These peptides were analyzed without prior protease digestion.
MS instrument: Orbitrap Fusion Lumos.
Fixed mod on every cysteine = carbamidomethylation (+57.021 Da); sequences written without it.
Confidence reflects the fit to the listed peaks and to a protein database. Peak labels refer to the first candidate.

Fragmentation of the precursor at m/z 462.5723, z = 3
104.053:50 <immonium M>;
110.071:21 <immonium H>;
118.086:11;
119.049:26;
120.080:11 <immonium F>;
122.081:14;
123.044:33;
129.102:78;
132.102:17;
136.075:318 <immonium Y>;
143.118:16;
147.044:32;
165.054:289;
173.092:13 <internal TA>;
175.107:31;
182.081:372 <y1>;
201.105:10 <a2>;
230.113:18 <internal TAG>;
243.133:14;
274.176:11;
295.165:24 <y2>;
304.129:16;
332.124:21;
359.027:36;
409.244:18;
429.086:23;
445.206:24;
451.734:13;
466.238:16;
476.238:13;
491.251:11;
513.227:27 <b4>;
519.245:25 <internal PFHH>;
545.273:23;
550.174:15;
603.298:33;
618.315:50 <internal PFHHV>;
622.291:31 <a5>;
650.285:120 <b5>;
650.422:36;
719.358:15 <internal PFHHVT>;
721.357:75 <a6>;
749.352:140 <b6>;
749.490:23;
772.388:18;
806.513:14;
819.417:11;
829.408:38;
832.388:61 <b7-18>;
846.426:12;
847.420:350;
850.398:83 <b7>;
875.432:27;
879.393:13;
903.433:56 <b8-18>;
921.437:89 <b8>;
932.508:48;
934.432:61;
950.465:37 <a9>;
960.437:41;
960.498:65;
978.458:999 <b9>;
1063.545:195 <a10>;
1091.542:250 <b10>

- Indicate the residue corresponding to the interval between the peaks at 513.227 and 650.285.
  Delta = 137.058; match: histidine (H) (residue mass 137.059).

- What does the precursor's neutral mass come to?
  Mass (neutral) 1384.695 Da, computed as (m/z − 1.00728) × 3.

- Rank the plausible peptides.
  MPFHHVTAGLLY [0.99]

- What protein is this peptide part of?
  Calcium-binding protein 8 (CALN1, Q9BXU9, Homo sapiens), residues 43 to 54.